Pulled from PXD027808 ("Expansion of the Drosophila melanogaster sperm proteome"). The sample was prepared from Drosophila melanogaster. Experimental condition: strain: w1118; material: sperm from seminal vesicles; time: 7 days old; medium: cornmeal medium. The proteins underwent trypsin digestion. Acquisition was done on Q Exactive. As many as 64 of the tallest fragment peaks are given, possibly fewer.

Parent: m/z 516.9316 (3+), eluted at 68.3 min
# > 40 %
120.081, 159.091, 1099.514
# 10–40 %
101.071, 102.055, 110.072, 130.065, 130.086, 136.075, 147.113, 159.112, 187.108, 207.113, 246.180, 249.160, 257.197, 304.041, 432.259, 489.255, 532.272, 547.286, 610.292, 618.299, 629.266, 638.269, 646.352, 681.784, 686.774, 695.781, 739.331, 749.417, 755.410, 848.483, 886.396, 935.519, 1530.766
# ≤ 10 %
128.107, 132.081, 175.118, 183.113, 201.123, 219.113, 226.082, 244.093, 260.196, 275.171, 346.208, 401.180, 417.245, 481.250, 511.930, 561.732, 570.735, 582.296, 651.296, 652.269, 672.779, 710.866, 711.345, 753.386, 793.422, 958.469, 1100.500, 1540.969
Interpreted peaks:
- 147.113: y1
- 246.180: y2
- 432.259: y3
- 547.286: y4
- 646.352: y5
- 793.422: y6
- 710.866: y11^2+
- 130.086: y1-NH3
- 226.082: b2-NH3
- 481.250: b4-NH3
- 610.292: b5-NH3
- 739.331: b6-NH3
- 886.396: b7-NH3
- 1099.514: b9-H2O
- 1100.500: b9-NH3
- 101.071: a1
- 401.180: internal VDW
- 102.055: immonium E
- 120.081: immonium F
- 159.091: immonium W
Putative peptide: QNVREEFVDWVK
Certainty: very high, 99%
Modified residues: none | Calculated monoisotopic mass: 1547.7732 Da | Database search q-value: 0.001 | Residues whose order the peaks leave open: N2-E6